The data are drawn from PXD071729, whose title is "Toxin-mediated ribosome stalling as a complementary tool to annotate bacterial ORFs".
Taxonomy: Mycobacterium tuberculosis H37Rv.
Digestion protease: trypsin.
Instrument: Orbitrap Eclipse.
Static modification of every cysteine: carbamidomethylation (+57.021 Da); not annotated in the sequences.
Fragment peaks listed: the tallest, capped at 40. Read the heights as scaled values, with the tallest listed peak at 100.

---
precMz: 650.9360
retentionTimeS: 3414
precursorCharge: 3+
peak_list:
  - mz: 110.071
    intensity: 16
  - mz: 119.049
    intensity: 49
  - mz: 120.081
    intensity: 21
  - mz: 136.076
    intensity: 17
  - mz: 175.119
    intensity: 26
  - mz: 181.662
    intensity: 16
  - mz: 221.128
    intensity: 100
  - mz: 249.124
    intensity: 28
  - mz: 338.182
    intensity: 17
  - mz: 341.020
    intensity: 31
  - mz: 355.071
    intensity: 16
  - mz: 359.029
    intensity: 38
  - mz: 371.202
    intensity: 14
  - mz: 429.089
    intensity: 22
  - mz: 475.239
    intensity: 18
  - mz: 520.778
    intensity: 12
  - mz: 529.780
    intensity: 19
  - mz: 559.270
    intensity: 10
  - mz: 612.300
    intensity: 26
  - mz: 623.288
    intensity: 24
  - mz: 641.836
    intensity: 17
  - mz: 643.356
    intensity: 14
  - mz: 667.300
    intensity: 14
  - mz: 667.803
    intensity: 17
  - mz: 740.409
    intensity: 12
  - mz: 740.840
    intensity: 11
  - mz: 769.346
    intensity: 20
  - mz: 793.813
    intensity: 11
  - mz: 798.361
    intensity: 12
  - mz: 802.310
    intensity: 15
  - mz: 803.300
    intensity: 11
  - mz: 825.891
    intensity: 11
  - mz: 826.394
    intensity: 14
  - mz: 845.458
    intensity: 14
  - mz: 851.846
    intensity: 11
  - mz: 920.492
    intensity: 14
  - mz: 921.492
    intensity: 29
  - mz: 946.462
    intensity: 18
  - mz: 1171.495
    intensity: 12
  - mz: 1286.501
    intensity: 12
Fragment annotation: 175.119: y1 +R, 338.182: y2 +Y, 475.239: y3 +H, 612.300: y4 +H, 798.361: y6 +AD, 1171.495: y9 +DEE, 1286.501: y10 +D, 802.310: y13++ +GEM, 851.846: y14++ +V, 249.124: b2 +TF, 221.128: a2, 110.071: imm. H, 120.081: imm. F, 136.076: imm. Y
ID: TFVGEMDDEEADHHYR
Assignment confidence: confident
Could also be: none found
Molecular formula: C82H115N23O31S | Calculated monoisotopic mass: 1949.7850 Da | Share of listed intensity explained: 41% | Bond coverage: 9 of 15 | Protein: ER-bound oxygenase mpaB/mpaB'/Rubber oxygenase catalytic domain-containing protein (Rv0276, O53682) | Residues: 153-168 | Protein's organism: Mycobacterium tuberculosis | Measured neutral mass: 1949.786 Da | Stretches of unproven order: T1-F2, G4-M6, D8-E10, A11-D12